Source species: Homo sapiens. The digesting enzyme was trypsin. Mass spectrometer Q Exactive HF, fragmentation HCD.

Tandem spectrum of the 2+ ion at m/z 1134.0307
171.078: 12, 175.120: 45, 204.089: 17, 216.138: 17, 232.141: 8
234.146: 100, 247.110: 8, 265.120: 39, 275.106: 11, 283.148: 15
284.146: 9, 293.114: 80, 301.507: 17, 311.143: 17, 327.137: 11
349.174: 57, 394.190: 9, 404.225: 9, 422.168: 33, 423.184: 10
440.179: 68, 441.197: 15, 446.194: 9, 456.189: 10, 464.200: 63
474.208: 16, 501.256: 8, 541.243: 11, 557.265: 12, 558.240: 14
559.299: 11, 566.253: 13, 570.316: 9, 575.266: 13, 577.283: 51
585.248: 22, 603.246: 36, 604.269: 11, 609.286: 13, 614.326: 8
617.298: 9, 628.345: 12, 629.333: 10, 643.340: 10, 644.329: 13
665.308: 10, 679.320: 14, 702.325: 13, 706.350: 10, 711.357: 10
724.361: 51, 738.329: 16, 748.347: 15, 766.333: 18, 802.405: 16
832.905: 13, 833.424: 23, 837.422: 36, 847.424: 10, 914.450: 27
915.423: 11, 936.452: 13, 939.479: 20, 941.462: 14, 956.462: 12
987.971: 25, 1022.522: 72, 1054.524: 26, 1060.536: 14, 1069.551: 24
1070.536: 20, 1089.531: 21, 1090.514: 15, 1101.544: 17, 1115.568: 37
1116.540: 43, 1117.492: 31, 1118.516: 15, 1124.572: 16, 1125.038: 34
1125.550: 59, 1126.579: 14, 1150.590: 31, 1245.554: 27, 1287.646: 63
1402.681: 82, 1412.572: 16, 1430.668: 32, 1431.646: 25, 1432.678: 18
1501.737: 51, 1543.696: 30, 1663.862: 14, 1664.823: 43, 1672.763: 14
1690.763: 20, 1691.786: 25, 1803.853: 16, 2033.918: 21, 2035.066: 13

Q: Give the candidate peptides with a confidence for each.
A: EYFYYVDHQGQLFLDDSK
Confidence in the match: 99%

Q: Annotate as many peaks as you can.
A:
  216.138 y2-18
  234.146 y2
  265.120 a2
  275.106 b2-18
  283.148 internal YF-28
  293.114 b2
  311.143 internal YF
  327.137 internal YY
  349.174 y3
  422.168 b3-18
  440.179 b3
  446.194 y4-18
  464.200 y4
  474.208 internal YFY
  577.283 y5
  585.248 b4-18
  603.246 b4
  644.329 y11^2
  706.350 y6-18
  724.361 y6
  832.905 y14^2
  837.422 y7
  914.450 y15^2
  987.971 y16^2
  1022.522 y9
  1117.492 b8
  1125.038 p-18^2
  1150.590 y10
  1287.646 y11
  1402.681 y12
  1412.572 b11-18
  1501.737 y13
  1543.696 b12
  1664.823 y14
  1672.763 b13-18
  1690.763 b13
  1803.853 b14
  2033.918 b16